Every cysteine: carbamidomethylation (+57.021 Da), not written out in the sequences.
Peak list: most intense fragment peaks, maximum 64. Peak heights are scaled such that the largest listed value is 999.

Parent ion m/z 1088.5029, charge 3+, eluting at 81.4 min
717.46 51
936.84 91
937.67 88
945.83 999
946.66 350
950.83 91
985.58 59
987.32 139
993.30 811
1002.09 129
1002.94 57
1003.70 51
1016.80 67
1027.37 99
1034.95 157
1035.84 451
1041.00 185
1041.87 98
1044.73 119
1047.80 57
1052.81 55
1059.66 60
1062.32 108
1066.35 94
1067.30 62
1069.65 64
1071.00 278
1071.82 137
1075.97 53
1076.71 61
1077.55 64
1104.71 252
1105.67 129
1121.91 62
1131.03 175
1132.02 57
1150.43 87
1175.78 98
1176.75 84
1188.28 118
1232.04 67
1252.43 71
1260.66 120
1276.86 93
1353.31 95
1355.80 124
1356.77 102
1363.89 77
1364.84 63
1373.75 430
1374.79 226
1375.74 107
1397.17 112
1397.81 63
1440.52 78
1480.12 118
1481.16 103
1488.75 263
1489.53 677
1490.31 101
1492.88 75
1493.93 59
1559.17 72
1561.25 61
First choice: AAGSPSSSDQDEKLPGQ[+0.9840]DESTAGTSEQNDILK
Estimated confidence: 50%
Close rivals: AAGSPSSSDQDEKLPGQDESTAGTSEQNDILK at M+1 - 25%; anything else - 25%
The extra dalton could be deamidation or an isotope peak.
Observed mass: 3262.487 Da
Assigned peaks, taking the likeliest candidate: 945.83 (y18^2), 950.83 (b19^2), 993.30 (y28^3), 1047.80 (y9), 1104.71 (y10), 1105.67 (y10+i), 1131.03 (y21^2), 1175.78 (y11), 1176.75 (y11+i), 1260.66 (b13), 1276.86 (y12), 1355.80 (b14-H2O), 1356.77 (b14-H2O+i), 1363.89 (y13), 1364.84 (y13+i), 1373.75 (b14), 1374.79 (b14+i), 1397.17 (y26^2), 1489.53 (y28^2), 1492.88 (y14), 1493.93 (y14+i), 1561.25 (y30^2)

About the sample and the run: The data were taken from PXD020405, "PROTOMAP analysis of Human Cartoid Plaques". In terms of species, the sample is from Homo sapiens. Sample details: material: carotid atherosclerotic plaque tissue; clinical group: carotid atherosclerosis; method: SDS-PAGE in-gel tryptic digest, label-free LC-MS/MS; fraction: gel band 4. Peptides were generated by digestion with trypsin. Ions fragmented via CID. Fragment m/z values are accurate only to about 0.5.